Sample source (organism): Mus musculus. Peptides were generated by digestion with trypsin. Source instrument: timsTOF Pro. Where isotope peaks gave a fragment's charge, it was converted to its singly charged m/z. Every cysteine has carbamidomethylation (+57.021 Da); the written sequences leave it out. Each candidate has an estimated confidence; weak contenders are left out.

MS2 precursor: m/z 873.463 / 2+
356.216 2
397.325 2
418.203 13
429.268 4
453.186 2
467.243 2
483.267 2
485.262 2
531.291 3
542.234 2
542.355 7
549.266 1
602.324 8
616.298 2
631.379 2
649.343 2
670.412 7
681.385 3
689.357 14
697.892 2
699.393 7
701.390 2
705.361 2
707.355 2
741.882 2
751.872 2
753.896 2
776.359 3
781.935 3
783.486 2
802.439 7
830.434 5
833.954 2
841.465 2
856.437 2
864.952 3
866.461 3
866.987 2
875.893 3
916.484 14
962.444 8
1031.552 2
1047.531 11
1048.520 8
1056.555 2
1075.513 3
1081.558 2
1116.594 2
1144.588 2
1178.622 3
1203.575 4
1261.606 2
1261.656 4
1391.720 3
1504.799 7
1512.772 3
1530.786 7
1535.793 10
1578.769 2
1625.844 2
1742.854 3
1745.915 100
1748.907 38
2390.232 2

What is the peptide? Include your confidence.
ELIEK(+86.04)MNLSAIQDR
Chance of being right: 90%

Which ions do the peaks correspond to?
356.216 is b3 | 418.203 is y3 | 467.243 is b4-H2O | 485.262 is b4 | 531.291 is y4 | 602.324 is y5 | 681.385 is b5-H2O | 689.357 is y6 | 699.393 is b5 | 802.439 is y7 | 830.434 is b6 | 864.952 is parent-NH3²⁺ | 916.484 is y8 | 1047.531 is y9 | 1116.594 is a9 | 1144.588 is b9 | 1261.656 is y10 | 1745.915 is parent

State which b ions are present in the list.
b3, b4, b5, b6 and b9.